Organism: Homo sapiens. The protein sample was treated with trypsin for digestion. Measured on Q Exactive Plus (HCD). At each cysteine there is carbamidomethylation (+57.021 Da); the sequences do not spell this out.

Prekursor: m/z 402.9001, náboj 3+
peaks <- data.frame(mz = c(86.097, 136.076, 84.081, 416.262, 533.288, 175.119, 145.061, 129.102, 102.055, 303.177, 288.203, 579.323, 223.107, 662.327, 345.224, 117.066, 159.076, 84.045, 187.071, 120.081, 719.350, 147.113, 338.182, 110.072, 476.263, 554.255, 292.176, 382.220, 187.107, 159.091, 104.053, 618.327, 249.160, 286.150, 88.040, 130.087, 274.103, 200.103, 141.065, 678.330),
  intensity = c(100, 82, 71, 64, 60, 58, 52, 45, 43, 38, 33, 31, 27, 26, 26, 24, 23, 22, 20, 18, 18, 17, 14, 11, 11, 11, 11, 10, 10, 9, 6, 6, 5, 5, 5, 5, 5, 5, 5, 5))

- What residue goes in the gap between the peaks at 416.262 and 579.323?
  Peak-to-peak difference 163.061; matches tyrosine (Y), residue mass 163.063.

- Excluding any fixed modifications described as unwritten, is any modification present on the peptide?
  No modification to report.

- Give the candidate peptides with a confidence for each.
  1. KKEELYLQR | 99%

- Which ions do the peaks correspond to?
  immonium E-H2O = 84.045, immonium K-NH3 = 84.081, immonium L/I = 86.097, immonium E = 102.055, b2²⁺ = 129.102, immonium Y = 136.076, y1 = 175.119, y2-NH3 = 286.150, y2 = 303.177, y3 = 416.262, y4 = 579.323

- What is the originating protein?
  Structural maintenance of chromosomes protein 4 (SMC4, Q9NTJ3), residues 1098 to 1106.

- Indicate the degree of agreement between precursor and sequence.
  Error +1.4 ppm vs. calculated m/z 402.8996.

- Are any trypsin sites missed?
  After K1 and K2; 2 in total.

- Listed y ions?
  y1, y2, y3 and y4.